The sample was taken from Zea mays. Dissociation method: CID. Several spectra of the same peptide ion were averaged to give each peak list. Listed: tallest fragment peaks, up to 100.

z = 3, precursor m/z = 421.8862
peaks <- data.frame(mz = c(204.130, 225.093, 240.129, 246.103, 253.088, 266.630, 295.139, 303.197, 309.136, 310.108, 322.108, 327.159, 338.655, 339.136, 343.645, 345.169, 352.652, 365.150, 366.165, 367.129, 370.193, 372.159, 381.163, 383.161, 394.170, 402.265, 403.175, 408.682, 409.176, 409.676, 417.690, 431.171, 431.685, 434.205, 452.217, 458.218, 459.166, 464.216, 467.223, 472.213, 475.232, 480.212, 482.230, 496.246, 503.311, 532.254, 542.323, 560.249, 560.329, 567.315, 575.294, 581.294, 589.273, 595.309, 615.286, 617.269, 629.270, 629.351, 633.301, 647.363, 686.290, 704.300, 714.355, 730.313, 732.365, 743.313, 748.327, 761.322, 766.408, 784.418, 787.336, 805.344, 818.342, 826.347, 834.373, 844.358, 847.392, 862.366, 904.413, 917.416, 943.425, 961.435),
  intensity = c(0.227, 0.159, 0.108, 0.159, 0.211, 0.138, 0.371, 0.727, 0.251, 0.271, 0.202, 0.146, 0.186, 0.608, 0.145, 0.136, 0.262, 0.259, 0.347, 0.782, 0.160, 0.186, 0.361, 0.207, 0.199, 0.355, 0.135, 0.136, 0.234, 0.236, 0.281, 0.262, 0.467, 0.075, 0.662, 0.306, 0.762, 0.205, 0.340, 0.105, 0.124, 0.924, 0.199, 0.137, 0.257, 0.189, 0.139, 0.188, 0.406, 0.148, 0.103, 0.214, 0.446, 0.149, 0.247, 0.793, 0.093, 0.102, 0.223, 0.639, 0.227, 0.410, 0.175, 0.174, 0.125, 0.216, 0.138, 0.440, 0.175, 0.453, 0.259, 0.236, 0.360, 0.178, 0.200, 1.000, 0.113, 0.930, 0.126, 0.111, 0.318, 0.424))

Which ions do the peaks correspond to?
y2 +GK (204.130) | y3 +V (303.197) | y4 +V (402.265) | y5 +T (503.311) | y6 +G (560.329) | y7 +S (647.363) | y8 +H (784.418) | y11(2+) +DHI (575.294) | b4 (367.129) | b5 +I (480.212) | b6 +H (617.269) | b6(2+) (309.136) | b7 +S (704.300) | b7(2+) (352.652) | b8 +G (761.322) | b8(2+) (381.163) | b9 +T (862.366) | b9(2+) (431.685) | b10 +V (961.435) | y6-H2O (542.323) | y7-H2O (629.351) | y8-H2O (766.408) | b7-H2O (686.290) | b7-H2O(2+) (343.645) | b8-H2O (743.313) | b8-H2O(2+) (372.159) | b9-H2O (844.358) | b10-H2O (943.425) | b10-H2O(2+) (472.213) | a4 (339.136) | a5 (452.217) | a6 (589.273) | a9 (834.373) | internal-HS (225.093) | internal-SGT (246.103) | internal-DH (253.088) | internal-GDH (310.108) | internal-SGTV (345.169) | internal-DHI (366.165) | internal-HSGT (383.161) | internal-HIHS (475.232)

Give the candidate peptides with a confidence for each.
GGDHIHSGTVVGK 0.99

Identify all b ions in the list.
b4, b5, b6, b7, b8, b9 and b10.

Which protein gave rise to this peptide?
Ribulose bisphosphate carboxylase large chain (rbcL, P00874), residues 322 to 334.

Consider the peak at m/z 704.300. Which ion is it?
Assignment for m/z 704.300: b7, i.e. the first 7 residues (GGDHIHS), charge 1+.